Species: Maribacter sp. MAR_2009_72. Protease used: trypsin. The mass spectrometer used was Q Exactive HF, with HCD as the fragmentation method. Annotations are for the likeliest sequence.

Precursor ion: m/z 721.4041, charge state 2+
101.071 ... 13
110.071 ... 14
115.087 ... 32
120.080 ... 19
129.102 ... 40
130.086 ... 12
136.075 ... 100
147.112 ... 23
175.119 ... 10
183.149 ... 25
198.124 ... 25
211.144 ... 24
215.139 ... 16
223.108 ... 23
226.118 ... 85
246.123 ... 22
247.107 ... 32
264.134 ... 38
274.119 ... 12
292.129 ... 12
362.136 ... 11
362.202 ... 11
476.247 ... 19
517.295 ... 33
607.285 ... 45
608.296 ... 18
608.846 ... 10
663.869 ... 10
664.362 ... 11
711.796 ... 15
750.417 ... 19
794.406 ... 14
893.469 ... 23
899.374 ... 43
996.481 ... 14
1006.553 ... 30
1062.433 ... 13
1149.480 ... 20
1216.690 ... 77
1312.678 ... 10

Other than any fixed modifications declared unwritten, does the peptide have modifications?
Modifications to report: none.

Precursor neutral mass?
It comes to 1440.794 Da, via (m/z − 1.00728) × 2.

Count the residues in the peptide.
A total of 13 residues.

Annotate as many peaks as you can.
147.112 y1 | 517.295 y5 | 794.406 y7 | 893.469 y8 | 1006.553 y9 | 1216.690 y11 | 608.846 y11 2+ | 226.118 b2 | 129.102 y1-H2O | 130.086 y1-NH3 | 663.869 y12-H2O 2+ | 664.362 y12-NH3 2+ | 198.124 a2 | 183.149 PI-CO internal | 211.144 PI internal | 101.071 Q immonium | 136.075 Y immonium

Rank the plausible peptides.
PQPIIVNYPTTAK (very strong)